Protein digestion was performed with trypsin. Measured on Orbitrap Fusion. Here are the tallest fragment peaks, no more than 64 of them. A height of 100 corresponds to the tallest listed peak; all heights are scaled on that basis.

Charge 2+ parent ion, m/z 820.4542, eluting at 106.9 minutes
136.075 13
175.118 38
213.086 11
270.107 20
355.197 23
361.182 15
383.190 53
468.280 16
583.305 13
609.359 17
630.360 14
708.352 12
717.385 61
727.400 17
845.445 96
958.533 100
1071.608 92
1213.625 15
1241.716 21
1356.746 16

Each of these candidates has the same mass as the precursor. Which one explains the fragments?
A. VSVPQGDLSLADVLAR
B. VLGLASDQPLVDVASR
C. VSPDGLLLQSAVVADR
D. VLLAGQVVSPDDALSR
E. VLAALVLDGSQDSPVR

Final answer: C, VSPDGLLLQSAVVADR.

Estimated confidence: 0.99
Peak labels: 175.118 -> y1; 361.182 -> y3; 630.360 -> y6; 717.385 -> y7; 845.445 -> y8; 958.533 -> y9; 1071.608 -> y10; 1241.716 -> y12; 1356.746 -> y13; 727.400 -> y14^2+; 213.086 -> int PD; 270.107 -> int PDG; 383.190 -> int PDGL; 609.359 -> int PDGLLL